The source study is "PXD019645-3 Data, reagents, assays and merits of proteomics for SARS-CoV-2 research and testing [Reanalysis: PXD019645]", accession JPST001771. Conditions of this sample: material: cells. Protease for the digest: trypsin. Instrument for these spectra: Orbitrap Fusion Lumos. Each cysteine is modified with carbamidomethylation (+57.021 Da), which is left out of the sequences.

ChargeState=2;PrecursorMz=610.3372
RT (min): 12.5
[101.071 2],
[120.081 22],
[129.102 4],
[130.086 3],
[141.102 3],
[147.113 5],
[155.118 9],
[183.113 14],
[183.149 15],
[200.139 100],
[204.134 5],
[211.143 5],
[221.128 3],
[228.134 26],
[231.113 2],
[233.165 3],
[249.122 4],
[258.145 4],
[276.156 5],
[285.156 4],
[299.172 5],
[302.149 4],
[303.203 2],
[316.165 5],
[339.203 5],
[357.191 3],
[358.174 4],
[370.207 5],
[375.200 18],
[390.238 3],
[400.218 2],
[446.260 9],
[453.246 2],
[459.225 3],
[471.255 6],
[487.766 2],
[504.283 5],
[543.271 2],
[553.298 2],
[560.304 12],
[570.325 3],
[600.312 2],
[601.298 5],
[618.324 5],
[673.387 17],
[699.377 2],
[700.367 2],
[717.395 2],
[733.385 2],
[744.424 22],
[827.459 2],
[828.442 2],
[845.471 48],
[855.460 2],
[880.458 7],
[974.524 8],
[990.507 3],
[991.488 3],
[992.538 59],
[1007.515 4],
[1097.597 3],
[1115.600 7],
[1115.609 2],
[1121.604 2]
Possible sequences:
1) NLFTALNAVEK (confidence 99%)
Mods: none | Chemical formula: C55H90N14O17 | Theoretical neutral mass: 1218.6608 Da
Marked peaks: 200.14: a2; 992.54: y9; 845.47: y8; 228.13: b2; 744.42: y7; 120.08: immonium F; 375.20: b3; 673.39: y6; 560.30: y5; 446.26: y4; 974.52: y9-H2O; 276.16: y2; 147.11: y1; 299.17: ALN internal; 370.21: ALNA internal; 258.15: y2-H2O; 358.17: b3-NH3; 249.12: FT internal; 129.10: y1-H2O; 285.16: NAV internal; 221.13: FT-CO internal; 357.19: b3-H2O; 459.23: b4-NH3; 130.09: y1-NH3; 231.11: FT-H2O internal; 487.77: y9-H2O 2+; 400.22: TALN internal; 828.44: y8-NH3; 827.46: y8-H2O; 543.27: y5-NH3